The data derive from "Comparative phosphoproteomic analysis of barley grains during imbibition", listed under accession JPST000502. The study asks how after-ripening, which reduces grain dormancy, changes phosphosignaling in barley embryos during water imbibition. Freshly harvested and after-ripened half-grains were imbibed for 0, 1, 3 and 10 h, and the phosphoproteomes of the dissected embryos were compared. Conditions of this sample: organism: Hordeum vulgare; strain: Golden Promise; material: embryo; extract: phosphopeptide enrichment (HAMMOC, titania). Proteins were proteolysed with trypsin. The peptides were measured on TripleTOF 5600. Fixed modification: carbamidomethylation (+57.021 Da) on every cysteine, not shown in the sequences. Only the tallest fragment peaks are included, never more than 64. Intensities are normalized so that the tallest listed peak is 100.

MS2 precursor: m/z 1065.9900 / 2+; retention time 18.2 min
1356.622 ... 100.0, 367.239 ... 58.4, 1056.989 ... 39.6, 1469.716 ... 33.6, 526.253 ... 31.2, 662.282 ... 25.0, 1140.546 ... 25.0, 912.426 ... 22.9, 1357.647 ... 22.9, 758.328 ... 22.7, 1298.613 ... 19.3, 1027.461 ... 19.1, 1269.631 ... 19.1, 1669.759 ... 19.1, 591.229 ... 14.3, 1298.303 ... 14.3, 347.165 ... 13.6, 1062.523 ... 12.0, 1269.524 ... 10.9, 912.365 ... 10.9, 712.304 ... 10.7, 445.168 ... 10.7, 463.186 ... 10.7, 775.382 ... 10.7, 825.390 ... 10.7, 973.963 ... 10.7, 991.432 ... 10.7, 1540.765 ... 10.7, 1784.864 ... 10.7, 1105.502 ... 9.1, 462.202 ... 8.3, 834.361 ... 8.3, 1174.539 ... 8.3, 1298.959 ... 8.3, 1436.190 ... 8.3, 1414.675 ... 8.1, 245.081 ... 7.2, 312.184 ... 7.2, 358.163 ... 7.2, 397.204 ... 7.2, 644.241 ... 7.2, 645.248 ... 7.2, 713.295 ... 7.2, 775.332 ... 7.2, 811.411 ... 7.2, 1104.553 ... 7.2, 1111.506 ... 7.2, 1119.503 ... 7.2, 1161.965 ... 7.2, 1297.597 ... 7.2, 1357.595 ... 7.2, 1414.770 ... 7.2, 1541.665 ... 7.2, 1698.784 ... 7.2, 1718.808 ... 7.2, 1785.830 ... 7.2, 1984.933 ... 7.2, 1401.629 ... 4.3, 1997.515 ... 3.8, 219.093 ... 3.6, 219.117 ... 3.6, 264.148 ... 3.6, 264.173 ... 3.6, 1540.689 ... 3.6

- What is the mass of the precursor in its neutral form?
  Take the m/z, subtract 1.00728, multiply what remains by 2, and you get 2129.965 Da.

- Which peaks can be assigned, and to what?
  397.20  y3 +SYK
526.25  y4 +E
712.30  y6 +GE
825.39  y7 +L
912.43  y8 +S
1027.46  y9 +D
1140.55  y10 +L
1356.62  y12 +SE
1469.72  y13 +I
1540.77  y14 +A
1669.76  y15 +E
347.17  b3 +QAF
462.20  b4 +D
591.23  b5 +E
662.28  b6 +A
991.43  b9 +ISE
1984.93  y18-H2O
445.17  b4-NH3
645.25  b6-NH3
758.33  b7-NH3
1401.63  b13-H2O
1056.99  prec-H2O^2
358.16  internal-ELD

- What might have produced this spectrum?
  #1 QAFDEAISELDSLGEESYK - very strong, 99%

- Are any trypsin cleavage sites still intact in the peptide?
  Zero.

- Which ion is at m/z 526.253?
  The ion y4 accounts for m/z 526.253: the last 4 residues (ESYK), charge 1+.

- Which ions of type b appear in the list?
  b3, b4, b5, b6 and b9.

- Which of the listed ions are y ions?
  y3, y4, y6, y7, y8, y9, y10, y12, y13, y14 and y15.